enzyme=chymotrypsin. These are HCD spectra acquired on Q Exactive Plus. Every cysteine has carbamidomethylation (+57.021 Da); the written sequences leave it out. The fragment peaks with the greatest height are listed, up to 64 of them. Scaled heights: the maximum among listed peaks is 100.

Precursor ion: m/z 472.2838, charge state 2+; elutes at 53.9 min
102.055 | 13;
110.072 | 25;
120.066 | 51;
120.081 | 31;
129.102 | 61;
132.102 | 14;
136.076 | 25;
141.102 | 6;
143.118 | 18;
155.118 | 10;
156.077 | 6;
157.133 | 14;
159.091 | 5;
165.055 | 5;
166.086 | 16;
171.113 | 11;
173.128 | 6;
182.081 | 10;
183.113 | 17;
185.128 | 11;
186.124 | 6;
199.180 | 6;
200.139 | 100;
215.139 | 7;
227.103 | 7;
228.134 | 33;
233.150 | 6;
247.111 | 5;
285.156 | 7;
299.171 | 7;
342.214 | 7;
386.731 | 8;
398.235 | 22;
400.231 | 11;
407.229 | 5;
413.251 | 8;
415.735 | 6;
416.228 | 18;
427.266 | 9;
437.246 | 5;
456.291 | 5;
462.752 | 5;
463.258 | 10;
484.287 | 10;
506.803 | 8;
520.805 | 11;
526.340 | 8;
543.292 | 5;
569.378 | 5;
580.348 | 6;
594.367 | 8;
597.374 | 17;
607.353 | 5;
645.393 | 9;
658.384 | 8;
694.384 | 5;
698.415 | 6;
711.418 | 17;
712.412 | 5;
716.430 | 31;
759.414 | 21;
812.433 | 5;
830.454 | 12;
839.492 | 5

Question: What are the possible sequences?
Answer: NLAKNIGLT
Confidence: confident, 99%

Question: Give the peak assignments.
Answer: 120.066 (y1), 233.150 (y2), 645.393 (y6), 716.430 (y7), 228.134 (b2), 299.171 (b3), 427.266 (b4), 711.418 (b7), 102.055 (y1-H2O), 215.139 (y2-H2O), 698.415 (y7-H2O), 694.384 (b7-NH3), 200.139 (a2), 285.156 (internal-NIG), 413.251 (internal-KNIG)

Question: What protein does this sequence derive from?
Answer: Double-stranded RNA-specific adenosine deaminase (ADAR, P55265), residues 317 to 325.

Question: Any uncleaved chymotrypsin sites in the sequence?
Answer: Cleavage did not occur after L2 and L8; the total is 2.